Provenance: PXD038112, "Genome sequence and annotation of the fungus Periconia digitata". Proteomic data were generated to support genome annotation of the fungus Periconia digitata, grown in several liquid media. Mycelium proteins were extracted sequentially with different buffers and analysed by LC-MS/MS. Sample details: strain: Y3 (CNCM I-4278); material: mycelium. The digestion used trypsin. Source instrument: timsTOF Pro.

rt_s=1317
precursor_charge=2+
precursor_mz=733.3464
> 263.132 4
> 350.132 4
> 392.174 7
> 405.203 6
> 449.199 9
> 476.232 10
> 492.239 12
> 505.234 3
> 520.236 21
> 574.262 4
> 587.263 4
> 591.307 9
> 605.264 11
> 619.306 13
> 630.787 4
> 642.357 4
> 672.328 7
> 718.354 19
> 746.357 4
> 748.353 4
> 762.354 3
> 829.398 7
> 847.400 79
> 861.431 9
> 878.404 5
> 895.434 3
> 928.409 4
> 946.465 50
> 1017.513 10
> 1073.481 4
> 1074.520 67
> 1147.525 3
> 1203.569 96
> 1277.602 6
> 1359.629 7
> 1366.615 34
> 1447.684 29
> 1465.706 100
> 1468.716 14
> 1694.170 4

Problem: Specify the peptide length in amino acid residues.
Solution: Residue count: 13.

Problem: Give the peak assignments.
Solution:
350.13 → int. YEG
392.17 → b3+
449.20 → b4+
476.23 → y4+
492.24 → a5+
520.24 → b5+
587.26 → y5-H2O+
591.31 → a6+
605.26 → y5+
619.31 → b6+
718.35 → y6+
748.35 → b7+
829.40 → y7-H2O+
847.40 → y7+
861.43 → b8+
946.47 → y8+
1017.51 → y9+
1074.52 → y10+
1203.57 → y11+
1366.62 → y12+

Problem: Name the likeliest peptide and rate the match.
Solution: VYEGAVELEAEEK, probability 99%

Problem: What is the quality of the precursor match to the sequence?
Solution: The theoretical m/z is 733.3565, which gives an error of -13.7 ppm.

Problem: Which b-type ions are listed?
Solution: b3, b4, b5, b6, b7 and b8.

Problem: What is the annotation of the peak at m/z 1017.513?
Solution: m/z 1017.513 is labelled y9+, which refers to the last 9 residues (AVELEAEEK), charge 1+.

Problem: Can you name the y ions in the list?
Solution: y4, y5, y6, y7, y8, y9, y10, y11 and y12.